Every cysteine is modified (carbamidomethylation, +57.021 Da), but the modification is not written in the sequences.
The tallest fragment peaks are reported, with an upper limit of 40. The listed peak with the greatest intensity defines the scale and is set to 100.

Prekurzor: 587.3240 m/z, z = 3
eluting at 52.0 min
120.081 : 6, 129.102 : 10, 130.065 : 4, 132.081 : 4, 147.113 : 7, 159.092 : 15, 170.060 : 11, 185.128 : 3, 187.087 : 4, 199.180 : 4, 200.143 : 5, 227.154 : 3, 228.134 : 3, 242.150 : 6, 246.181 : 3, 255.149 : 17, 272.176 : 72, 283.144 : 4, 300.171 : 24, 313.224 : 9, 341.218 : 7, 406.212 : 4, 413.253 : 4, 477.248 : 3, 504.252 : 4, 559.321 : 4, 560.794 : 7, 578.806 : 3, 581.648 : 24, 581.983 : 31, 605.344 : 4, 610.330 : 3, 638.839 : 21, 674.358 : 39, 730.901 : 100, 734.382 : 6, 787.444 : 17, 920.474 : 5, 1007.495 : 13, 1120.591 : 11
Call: WILAGVLSWEKACVK
Posterior probability: 99%
Modified residues: only the fixed ones
Monoisotopic mass: 1758.9491 Da
Error: +0.6 ppm
Bonds covered: 14 of 14
Observed mass: 1758.950 Da
Stretches of unproven order: none
Annotated peaks: 129.102 -> y1-H2O; 147.113 -> y1; 159.092 -> imm. W; 185.128 -> internal LA; 228.134 -> internal AGV; 242.150 -> internal LAG; 246.181 -> y2; 272.176 -> a2; 300.171 -> b2; 341.218 -> internal LAGV; 406.212 -> y3; 413.253 -> b3; 477.248 -> y4; 504.252 -> y8++; 560.794 -> y9++; 581.648 -> precursor-NH3+++; 581.983 -> precursor-NH3+++ M+1; 605.344 -> y5; 610.330 -> y10++; 638.839 -> y11++; 674.358 -> y12++; 730.901 -> y13++; 734.382 -> y6; 787.444 -> y14++; 920.474 -> y7; 1007.495 -> y8; 1120.591 -> y9

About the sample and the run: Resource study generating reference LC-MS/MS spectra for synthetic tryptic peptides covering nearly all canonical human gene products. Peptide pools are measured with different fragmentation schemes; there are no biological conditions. Acquired with HCD fragmentation. No biological sample was used; the peptides were synthesised.